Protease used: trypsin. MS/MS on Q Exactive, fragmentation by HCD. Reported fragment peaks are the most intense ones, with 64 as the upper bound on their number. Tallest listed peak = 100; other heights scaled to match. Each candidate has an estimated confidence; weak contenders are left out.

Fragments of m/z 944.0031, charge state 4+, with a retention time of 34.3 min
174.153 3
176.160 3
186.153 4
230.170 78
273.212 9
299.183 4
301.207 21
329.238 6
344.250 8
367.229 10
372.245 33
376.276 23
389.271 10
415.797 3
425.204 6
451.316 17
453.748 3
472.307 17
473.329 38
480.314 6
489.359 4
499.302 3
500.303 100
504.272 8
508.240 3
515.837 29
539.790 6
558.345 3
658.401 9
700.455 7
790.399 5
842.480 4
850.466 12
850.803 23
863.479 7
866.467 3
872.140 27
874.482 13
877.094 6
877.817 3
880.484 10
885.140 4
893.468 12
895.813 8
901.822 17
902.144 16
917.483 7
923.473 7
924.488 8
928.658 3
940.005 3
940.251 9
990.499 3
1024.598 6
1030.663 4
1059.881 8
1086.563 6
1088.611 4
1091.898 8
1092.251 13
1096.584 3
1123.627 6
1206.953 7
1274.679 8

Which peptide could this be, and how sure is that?
  [TMT6plex]-AAQPPTETAESSQAEEEK[TMT6plex]DAVDEAK[TMT6plex]PK[TMT6plex] - confident, 99%

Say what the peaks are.
500.30 = b3, 230.17 = intact tag, 473.33 = y2, 372.25 = b2, 515.84 = y5 2+, 376.28 = y1, 301.21 = b1, 451.32 = y4 2+, 472.31 = a3, 273.21 = a1, 658.40 = y8 2+, 1274.68 = y17 2+, 1091.90 = y24 3+, 344.25 = a2, 1123.63 = y14 2+, 425.20 = internal PPTE, 1030.66 = y5, 558.35 = internal EAK[TMT6plex], 415.80 = y3 2+, 1096.58 = b9

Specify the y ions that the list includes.
y1, y2, y3, y4, y5, y8, y14, y17 and y24.

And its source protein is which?
Neuromodulin (Gap43, P06837), residues 182 to 208.